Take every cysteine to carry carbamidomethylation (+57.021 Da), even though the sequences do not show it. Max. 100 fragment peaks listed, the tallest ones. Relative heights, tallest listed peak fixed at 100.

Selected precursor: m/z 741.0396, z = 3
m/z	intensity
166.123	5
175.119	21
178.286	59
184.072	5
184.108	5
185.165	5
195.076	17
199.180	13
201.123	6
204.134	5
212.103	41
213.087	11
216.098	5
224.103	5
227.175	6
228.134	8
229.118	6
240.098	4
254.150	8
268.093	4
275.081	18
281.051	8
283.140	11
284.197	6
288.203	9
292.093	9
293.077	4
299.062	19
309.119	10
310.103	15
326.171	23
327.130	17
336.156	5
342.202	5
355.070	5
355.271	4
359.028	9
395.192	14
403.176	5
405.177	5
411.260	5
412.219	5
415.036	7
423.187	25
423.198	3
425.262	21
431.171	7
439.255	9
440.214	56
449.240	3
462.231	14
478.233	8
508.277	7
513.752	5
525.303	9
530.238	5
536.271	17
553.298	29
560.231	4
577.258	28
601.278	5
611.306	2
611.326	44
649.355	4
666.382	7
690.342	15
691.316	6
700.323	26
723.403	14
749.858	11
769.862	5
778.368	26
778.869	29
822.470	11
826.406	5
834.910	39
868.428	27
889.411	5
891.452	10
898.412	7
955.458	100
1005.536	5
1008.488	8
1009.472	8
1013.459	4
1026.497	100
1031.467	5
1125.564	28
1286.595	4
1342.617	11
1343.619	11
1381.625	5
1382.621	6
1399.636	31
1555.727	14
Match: NPDLIIGVGGCVASQEGEHIR 99%
Chemical formula: C93H153N29O32S | Precursor mass error: +0.6 ppm | Explained intensity: 74% | Bond coverage: 16 of 20 | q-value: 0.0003 | Protein match: tRNA-2-methylthio-N(6)-dimethylallyladenosine synthase (miaB, P0AEI3) | Observed mass: 2220.097 Da | Residues the ladder does not order: N1-P2, G10-C11, Q15-E16, G17-E18
Assigned peaks: 175.119 y1, 288.203 y2, 425.262 y3, 611.326 y5, 868.428 y7, 955.458 y8, 478.233 y8²⁺, 1026.497 y9, 513.752 y9²⁺, 1125.564 y10, 1342.617 y12, 1399.636 y13, 700.323 y13²⁺, 749.858 y14²⁺, 1555.727 y15, 778.368 y15²⁺, 834.910 y16²⁺, 891.452 y17²⁺, 212.103 b2, 327.130 b3, 440.214 b4, 553.298 b5, 666.382 b6, 723.403 b7, 822.470 b8, 1008.488 y9-H2O, 1009.472 y9-NH3, 1381.625 y13-H2O, 1382.621 y13-NH3, 691.316 y13-H2O²⁺, 769.862 y15-NH3²⁺, 195.076 b2-NH3, 309.119 b3-H2O, 310.103 b3-NH3, 423.187 b4-NH3, 536.271 b5-NH3, 649.355 b6-NH3, 184.108 a2, 412.219 a4, 525.303 a5, 199.180 internal-LI-CO, 201.123 internal-DL-CO, 213.087 internal-PD, 216.098 internal-SQ, 227.175 internal-LI, 229.118 internal-DL, 275.081 internal-GGC, 284.197 internal-IIG, 326.171 internal-PDL, 342.202 internal-DLI, 439.255 internal-PDLI, 778.869 y15²⁺ M+1, 1343.619 y12 M+1

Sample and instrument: Sample: Escherichia coli. Recorded for this sample: run type: fraction series; strain: K12; material: affinity pull-down eluate from cell lysate; genotype: SPA-tagged yacL; treatment: anti-FLAG pull-down, bait YacL; extract: sulfo-SDA crosslinked tryptic peptides, peptide size exclusion fraction; fraction: SEC fraction 08. Digest: trypsin. Acquisition was done on Orbitrap Fusion Lumos.